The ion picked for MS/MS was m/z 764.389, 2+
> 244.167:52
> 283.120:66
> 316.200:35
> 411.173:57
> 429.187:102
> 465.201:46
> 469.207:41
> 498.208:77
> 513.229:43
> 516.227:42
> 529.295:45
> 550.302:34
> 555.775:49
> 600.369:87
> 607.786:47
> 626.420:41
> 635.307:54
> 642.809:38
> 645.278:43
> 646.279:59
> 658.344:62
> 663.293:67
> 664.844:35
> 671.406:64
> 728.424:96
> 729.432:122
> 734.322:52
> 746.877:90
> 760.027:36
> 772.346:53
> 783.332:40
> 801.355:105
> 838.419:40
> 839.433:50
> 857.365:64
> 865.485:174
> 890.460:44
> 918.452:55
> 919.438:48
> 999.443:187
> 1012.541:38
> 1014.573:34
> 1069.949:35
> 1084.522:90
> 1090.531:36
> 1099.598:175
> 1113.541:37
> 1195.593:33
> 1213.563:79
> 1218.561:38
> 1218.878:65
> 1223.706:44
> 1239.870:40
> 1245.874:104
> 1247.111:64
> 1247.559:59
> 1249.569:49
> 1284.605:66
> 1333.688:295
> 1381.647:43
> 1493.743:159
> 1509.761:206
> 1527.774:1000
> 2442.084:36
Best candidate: GHSFSFHGAALTAPK
Assignment confidence: 99%
Mods: none; Molecular formula: C70H102N20O19; Backbone bonds with an ion: 11 of 14; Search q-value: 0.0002; From protein: GDH/6PGL endoplasmic bifunctional protein (H6PD, O95479); Residues: 57-71; Order not fixed by the main ion series: G1-H2, S3-F4, L11-T12
Ions assigned: [(244.167, "y2"), (411.173, "b4-18"), (429.187, "b4"), (469.207, "internal-SFSF"), (498.208, "b5-18"), (516.227, "b5"), (550.302, "y11^2+"), (600.369, "y6"), (642.809, "b13^2+"), (645.278, "b6-18"), (658.344, "y13-18^2+"), (663.293, "b6"), (671.406, "y7"), (728.424, "y8"), (857.365, "b8"), (865.485, "y9"), (999.443, "b10"), (1012.541, "y10"), (1099.598, "y11"), (1213.563, "b12"), (1284.605, "b13"), (1333.688, "y13"), (1381.647, "b14"), (1527.774, "precursor")]

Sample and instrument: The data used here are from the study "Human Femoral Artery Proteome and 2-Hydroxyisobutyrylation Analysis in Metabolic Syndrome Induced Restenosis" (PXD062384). The sample derives from Homo sapiens. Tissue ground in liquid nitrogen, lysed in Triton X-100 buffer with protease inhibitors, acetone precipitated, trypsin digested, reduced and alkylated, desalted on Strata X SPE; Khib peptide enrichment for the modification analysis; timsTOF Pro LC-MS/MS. Digestion was done with trypsin. Data were collected on timsTOF Pro. Charge deconvolution was applied to those fragments whose charge was readable.